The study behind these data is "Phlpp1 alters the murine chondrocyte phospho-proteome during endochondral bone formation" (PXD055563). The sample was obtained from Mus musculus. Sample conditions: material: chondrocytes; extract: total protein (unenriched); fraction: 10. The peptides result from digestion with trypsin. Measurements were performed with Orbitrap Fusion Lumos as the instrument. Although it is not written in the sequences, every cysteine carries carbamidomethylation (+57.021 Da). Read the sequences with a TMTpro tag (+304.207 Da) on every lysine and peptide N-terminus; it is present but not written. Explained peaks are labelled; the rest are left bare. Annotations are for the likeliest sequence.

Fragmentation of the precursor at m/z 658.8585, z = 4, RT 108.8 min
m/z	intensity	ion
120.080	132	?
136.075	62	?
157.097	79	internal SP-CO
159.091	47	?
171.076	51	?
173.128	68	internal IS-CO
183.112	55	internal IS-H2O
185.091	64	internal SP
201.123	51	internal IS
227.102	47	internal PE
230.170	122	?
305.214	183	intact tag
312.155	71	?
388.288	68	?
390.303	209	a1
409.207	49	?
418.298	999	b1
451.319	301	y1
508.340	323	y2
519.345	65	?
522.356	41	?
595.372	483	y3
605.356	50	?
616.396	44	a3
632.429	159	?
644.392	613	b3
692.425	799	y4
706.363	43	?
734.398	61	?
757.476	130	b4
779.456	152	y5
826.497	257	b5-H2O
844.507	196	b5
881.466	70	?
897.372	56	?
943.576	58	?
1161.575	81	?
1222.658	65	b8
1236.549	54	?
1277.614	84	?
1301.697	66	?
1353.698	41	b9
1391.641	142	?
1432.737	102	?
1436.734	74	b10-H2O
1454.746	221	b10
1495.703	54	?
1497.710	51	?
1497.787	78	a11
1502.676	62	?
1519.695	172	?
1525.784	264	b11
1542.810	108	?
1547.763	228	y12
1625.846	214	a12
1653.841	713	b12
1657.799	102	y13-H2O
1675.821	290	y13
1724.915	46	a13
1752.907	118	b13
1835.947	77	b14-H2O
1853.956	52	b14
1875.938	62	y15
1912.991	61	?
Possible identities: {"IPEISIQDMTAQVTSPSGK and a sodium ion in place of a proton (+21.982 Da), position not fixed by the fragments": 0.90}
Taxon: Mus musculus
Neutral mass: 2631.405 Da